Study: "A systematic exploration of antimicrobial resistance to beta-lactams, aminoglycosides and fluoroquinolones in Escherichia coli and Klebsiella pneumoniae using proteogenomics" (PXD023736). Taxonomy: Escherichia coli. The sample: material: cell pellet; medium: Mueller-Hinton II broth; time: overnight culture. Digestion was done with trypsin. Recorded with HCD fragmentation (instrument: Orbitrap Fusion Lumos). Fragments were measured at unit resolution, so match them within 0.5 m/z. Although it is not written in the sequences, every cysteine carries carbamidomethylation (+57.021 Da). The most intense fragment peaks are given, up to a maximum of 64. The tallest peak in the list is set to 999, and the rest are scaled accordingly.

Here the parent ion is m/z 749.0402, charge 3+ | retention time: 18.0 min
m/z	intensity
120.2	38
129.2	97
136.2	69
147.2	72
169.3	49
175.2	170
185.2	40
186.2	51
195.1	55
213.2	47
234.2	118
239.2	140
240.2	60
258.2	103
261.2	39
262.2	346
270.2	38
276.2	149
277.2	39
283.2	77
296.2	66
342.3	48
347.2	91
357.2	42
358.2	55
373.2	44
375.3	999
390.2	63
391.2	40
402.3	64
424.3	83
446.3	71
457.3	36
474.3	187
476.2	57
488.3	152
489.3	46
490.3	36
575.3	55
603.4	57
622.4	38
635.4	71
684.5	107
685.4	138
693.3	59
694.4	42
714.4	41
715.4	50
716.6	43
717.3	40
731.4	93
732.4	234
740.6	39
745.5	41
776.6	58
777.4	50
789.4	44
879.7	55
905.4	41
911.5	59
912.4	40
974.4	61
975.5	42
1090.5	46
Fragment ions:
175.2,y1 +R
622.4,y5
239.2,b2 +TH
296.2,b3 +G
424.3,b4 +Q
347.2,b7²⁺ or y6²⁺
136.2,imm(Y)
Best hit: THGQPATPSTIGKEM[Oxidation]ANVAYR
Confidence in the match: very strong, 99%
Calculated monoisotopic mass: 2244.0957 Da
Intensity explained: 12%
Backbone bonds with an ion: 5 of 20
Protein: Adenylosuccinate lyase (purB, P0AB89)
Residues: 170-190
Taxon: Escherichia coli
Residues whose order the peaks leave open: T1-H2, P5-A16, N17-Y20